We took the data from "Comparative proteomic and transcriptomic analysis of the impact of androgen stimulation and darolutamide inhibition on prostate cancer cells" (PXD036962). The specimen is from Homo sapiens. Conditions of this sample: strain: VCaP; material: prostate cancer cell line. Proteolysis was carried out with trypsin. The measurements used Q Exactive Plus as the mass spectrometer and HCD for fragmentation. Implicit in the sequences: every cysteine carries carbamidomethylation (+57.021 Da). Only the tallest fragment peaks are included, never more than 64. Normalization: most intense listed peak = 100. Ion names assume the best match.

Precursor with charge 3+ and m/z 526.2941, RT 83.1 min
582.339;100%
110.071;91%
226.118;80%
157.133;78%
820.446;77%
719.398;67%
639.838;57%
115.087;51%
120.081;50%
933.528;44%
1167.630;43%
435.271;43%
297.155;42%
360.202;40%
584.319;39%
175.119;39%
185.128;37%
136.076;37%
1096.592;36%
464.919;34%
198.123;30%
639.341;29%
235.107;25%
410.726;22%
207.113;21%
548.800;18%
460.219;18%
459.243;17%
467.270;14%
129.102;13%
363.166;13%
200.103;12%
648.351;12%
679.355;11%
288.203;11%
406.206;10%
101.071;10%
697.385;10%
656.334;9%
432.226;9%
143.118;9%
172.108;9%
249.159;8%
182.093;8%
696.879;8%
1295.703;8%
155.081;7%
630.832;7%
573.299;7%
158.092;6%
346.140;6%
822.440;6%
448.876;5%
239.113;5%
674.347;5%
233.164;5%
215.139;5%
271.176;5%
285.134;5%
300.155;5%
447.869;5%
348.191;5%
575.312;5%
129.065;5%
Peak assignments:
- 175.119: y1+ +R
- 288.203: y2+ +L
- 435.271: y3+ +F
- 582.339: y4+ +F
- 719.398: y5+ +H
- 360.202: y5++
- 820.446: y6+ +T
- 410.726: y6++
- 933.528: y7+ +L
- 467.270: y7++
- 1096.592: y8+ +Y
- 548.800: y8++
- 1167.630: y9+ +A
- 584.319: y9++
- 648.351: y10++ +Q
- 696.879: y11++ +P
- 464.919: y11+++
- 185.128: b2+ +LA
- 158.092: y1-NH3+
- 271.176: y2-NH3+
- 575.312: y9-H2O++
- 639.341: y10-H2O++
- 639.838: y10-NH3++
- 157.133: a2+
- 172.108: QA-CO internal
- 198.123: PQ-CO internal
- 200.103: QA internal
- 207.113: AY-CO internal
- 215.139: LT internal
- 226.118: PQ internal
- 235.107: AY internal
- 239.113: TH internal
- 285.134: HF internal
- 297.155: APQ internal
- 348.191: AYL internal
- 363.166: QAY internal
- 460.219: PQAY internal
- 573.299: PQAYL internal
- 674.347: PQAYLT internal
- 101.071: immonium Q
- 110.071: immonium H
- 120.081: immonium F
- 136.076: immonium Y
- 697.385: y11++ M+1
Peptide call: LAPQAYLTHFFLR - 99%
Elemental formula: C77H113N19O17
Matched intensity: 87%
Bond coverage: 11 of 12
Species: Homo sapiens
Residues the ladder does not order: L1-A2